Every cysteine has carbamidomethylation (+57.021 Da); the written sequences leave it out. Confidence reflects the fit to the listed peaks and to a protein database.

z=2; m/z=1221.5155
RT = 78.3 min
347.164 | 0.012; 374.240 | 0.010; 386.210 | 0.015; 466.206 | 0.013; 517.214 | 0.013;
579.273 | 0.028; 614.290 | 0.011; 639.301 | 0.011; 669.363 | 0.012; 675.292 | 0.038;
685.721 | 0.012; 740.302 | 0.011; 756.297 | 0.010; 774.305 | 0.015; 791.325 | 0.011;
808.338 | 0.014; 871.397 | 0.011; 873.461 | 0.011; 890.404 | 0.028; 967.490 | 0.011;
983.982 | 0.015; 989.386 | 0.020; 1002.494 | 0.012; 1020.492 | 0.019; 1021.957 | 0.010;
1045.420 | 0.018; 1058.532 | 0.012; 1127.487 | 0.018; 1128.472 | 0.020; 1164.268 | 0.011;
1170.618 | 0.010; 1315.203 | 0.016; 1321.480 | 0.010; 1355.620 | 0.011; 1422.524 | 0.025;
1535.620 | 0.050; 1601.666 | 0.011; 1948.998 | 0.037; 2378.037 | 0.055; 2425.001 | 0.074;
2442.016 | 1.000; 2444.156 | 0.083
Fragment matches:
y3: 347.164
y6: 740.302
y9: 1045.420
y11: 1321.480
y12: 1422.524
y13: 1535.620
y19^2: 1127.487
b5: 579.273
b7: 808.338
b9: 1020.492
b14: 1601.666
b6-H2O: 675.292
b7-NH3: 791.325
b9-H2O: 1002.494
parent: 2442.016
Best candidate: TSYNLNDVLTEM[+15.9949]GM[+15.9949]TDMFGDR (70%); TSYNLNDVLTEM[+15.9949]GMTDM[+15.9949]FGDR (15%)
Protein match: Thyroxine-binding globulin (LOC116062600, A0A8D0A8G9)
Position in protein: 330-350
Measured neutral mass: 2441.016 Da

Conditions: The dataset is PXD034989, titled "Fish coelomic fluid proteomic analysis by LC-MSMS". Digestion was done with trypsin. Spectrometer: timsTOF Pro.